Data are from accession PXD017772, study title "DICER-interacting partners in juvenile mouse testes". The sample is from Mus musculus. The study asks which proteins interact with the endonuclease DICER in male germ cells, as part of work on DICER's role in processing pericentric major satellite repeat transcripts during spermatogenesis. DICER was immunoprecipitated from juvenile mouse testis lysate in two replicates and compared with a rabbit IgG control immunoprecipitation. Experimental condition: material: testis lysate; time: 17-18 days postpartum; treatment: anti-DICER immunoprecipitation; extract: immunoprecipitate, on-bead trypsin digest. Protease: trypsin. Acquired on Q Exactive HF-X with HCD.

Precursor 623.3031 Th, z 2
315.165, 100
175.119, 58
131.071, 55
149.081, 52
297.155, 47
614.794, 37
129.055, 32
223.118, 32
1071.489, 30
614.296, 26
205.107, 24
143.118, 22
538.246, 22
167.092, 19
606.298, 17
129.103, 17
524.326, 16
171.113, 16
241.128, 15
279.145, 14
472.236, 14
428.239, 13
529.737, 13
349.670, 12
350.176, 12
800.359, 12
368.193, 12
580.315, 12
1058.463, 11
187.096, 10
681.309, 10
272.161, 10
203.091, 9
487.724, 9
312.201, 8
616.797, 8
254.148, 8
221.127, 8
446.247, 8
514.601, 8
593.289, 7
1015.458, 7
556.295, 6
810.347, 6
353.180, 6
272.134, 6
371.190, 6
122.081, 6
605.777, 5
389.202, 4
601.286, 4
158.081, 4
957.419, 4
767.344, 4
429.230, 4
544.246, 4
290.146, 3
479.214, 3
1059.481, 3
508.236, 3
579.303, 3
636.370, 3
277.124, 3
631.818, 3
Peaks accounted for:
y(1): 175.12
y(2): 290.15
y(3): 446.25
y(5)++: 349.67
y(7)++: 487.72
y(8)++: 538.25
b(2): 171.11
b(3): 272.16
b(7): 800.36
b(9): 1071.49
y(2)-H2O: 272.13
y(3)-H2O: 428.24
y(4)-NH3: 544.25
y(5)-NH3: 681.31
y(6)-NH3: 810.35
y(7)-NH3: 957.42
y(7)-NH3++: 479.21
y(8)-NH3: 1058.46
y(8)-NH3++: 529.74
b(3)-H2O: 254.15
a(2): 143.12
precursor-H2O++: 614.30
precursor-NH3++: 614.79
Peptide: AVTFEHDRDR
P(correct): 0.99
Mods: none; Cleavages seen: 6 of 9; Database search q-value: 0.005; Precursor neutral mass: 1244.592 Da; Order not shown by the fragments: A1-V2, F4-E5, H6-D7